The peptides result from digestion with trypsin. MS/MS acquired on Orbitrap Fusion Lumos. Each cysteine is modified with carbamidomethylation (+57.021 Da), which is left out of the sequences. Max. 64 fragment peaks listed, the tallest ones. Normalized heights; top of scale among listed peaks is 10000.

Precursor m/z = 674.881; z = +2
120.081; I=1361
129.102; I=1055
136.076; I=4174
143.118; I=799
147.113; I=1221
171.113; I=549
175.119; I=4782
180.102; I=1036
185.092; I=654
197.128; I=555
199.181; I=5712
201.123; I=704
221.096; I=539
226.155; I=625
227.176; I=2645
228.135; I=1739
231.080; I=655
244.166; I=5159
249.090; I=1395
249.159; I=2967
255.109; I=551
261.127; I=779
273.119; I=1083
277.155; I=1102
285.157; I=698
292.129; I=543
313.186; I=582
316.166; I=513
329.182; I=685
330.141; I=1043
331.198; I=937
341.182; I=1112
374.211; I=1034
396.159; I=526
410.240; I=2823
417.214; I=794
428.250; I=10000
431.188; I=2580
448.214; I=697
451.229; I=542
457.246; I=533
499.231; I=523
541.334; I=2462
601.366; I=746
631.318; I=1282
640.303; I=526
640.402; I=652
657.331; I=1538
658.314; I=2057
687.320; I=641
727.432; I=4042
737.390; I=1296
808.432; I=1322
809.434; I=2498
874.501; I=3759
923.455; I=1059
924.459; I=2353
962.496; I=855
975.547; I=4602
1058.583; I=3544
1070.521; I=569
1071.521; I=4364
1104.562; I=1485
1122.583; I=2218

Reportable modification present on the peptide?
The answer is yes: oxidation on M3.

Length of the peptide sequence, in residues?
12 amino acid residues.

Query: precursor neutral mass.
1347.747 Da, obtained as 2 × (m/z − 1.00728).

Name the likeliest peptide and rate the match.
IIM[+15.9949]TFSVIPSPK
How sure: 0.99
Close rivals: none found

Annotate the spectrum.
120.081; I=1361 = Imm-F
129.102; I=1055 = y1-H2O
136.076; I=4174 = ?
143.118; I=799 = ?
147.113; I=1221 = y1
171.113; I=549 = ?
175.119; I=4782 = ?
180.102; I=1036 = ?
185.092; I=654 = int PS
197.128; I=555 = ?
199.181; I=5712 = a2
201.123; I=704 = ?
221.096; I=539 = int M[+15.9949]T-CO
226.155; I=625 = y2-H2O
227.176; I=2645 = b2
228.135; I=1739 = ?
231.080; I=655 = int M[+15.9949]T-H2O
244.166; I=5159 = y2
249.090; I=1395 = int M[+15.9949]T
249.159; I=2967 = ?
255.109; I=551 = ?
261.127; I=779 = int IM[+15.9949]
273.119; I=1083 = ?
277.155; I=1102 = ?
285.157; I=698 = ?
292.129; I=543 = ?
313.186; I=582 = y3-H2O
316.166; I=513 = ?
329.182; I=685 = ?
330.141; I=1043 = ?
331.198; I=937 = y3
341.182; I=1112 = ?
374.211; I=1034 = b3
396.159; I=526 = int M[+15.9949]TF
410.240; I=2823 = y4-H2O
417.214; I=794 = ?
428.250; I=10000 = y4
431.188; I=2580 = ?
448.214; I=697 = ?
451.229; I=542 = ?
457.246; I=533 = b4-H2O
499.231; I=523 = ?
541.334; I=2462 = y5
601.366; I=746 = ?
631.318; I=1282 = ?
640.303; I=526 = ?
640.402; I=652 = y6
657.331; I=1538 = ?
658.314; I=2057 = ?
687.320; I=641 = ?
727.432; I=4042 = y7
737.390; I=1296 = ?
808.432; I=1322 = b7
809.434; I=2498 = ?
874.501; I=3759 = y8
923.455; I=1059 = ?
924.459; I=2353 = ?
962.496; I=855 = ?
975.547; I=4602 = y9
1058.583; I=3544 = y10-CH4SO
1070.521; I=569 = ?
1071.521; I=4364 = ?
1104.562; I=1485 = ?
1122.583; I=2218 = y10

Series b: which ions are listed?
b2, b3 and b7.

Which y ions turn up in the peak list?
y1, y2, y3, y4, y5, y6, y7, y8, y9 and y10.